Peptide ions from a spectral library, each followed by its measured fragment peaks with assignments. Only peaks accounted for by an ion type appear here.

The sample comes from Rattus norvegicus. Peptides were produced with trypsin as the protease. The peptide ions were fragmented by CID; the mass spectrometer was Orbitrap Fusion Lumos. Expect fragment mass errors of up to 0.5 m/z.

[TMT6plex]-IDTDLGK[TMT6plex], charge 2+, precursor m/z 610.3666
315.20 10 a1
343.19 17 b1
376.22 9 y1
377.03 1 y1+i
433.24 19 y2
458.24 65 b2
531.43 9 a3
546.35 100 y3
547.26 4 y3+i
559.33 7 b3
560.44 2 b3+i
601.37 40 prec-H2O^2
661.33 10 y4
662.39 2 y4+i
674.30 90 b4
675.32 7 b4+i
762.41 65 y5
787.47 16 b5
844.42 5 b6
860.35 3 y6-NH3
877.45 43 y6
878.35 3 y6+i
Match probability: 99%